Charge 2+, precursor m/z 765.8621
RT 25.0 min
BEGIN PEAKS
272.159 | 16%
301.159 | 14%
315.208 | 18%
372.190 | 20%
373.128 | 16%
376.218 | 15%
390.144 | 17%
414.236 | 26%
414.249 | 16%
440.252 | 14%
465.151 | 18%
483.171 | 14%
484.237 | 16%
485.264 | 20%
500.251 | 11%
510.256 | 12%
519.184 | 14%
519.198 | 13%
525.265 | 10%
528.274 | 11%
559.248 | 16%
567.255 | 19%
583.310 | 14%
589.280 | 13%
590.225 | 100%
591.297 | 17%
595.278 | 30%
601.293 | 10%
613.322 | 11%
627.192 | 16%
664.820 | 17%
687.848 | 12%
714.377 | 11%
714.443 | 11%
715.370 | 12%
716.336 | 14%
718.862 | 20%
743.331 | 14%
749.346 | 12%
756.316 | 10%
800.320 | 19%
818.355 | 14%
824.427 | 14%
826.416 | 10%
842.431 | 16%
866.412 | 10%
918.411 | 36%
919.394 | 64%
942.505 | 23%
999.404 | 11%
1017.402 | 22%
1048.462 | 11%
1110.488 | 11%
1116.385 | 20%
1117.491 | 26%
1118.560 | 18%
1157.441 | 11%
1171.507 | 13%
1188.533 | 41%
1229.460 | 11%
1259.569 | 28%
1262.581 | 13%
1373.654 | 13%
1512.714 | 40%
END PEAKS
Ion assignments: 272.159 b3 | 372.190 internal AAQT | 390.144 y2 | 414.236 b5 | 485.264 b6 | 519.184 y3 | 559.248 y9++ | 590.225 y4 | 613.322 b7 | 714.377 b8 | 800.320 y6-NH3 | 824.427 b9-H2O | 842.431 b9 | 918.411 y7 | 1117.491 y9 | 1171.507 y10-NH3 | 1188.533 y10 | 1259.569 y11
Best hit: SALAAAQTQVAEY[Phospho]K (confident, 99%)
PTMs: phosphorylation on Y13; Formula: C63H104N17O25P; Calculated mass: 1529.7127 Da; Mass error: -2.0 ppm; Explained intensity: 37%; Cleavages seen: 10 of 13; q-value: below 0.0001; Source protein: Golgi integral membrane protein 4 (GOLIM4, O00461); Location: 222-235; Order not shown by the fragments: S1-L3, Y13-K14

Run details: Sample: Homo sapiens. Experimental condition: strain: HEK293T; material: cell lysate; extract: TiO2 phosphopeptide enrichment. Proteolytic enzyme: trypsin.